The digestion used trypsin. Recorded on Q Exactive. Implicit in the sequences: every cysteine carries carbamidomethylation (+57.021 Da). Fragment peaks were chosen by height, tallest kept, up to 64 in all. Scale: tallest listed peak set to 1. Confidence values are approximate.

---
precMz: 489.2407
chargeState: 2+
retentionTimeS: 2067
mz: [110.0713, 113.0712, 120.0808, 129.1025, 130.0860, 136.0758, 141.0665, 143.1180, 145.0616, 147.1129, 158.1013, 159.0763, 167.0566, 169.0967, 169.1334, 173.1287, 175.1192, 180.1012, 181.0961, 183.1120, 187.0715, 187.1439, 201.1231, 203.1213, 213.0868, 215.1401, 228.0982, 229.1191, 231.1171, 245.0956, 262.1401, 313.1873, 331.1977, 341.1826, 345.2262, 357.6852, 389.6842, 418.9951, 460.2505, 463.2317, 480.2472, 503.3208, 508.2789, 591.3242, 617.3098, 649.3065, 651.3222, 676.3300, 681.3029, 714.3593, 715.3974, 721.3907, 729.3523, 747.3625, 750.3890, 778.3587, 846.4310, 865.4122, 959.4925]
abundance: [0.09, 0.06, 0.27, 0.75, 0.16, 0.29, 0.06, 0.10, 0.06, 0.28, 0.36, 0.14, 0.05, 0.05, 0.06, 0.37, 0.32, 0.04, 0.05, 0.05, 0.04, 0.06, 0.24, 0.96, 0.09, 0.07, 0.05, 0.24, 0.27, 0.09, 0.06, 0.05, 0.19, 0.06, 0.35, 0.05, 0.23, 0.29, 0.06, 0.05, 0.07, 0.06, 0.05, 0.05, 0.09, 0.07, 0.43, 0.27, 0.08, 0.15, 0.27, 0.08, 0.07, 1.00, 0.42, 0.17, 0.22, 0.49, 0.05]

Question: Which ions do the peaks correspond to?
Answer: 175.1192: y1 +R, 345.2262: y3 +IG, 460.2505: y4 +D, 676.3300: y6 +SE, 747.3625: y7 +A, 846.4310: y8 +V, 231.1171: b2 +MV, 729.3523: y7-H2O, 203.1213: a2

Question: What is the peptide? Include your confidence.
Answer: MVASEDIGR
Match confidence: 0.99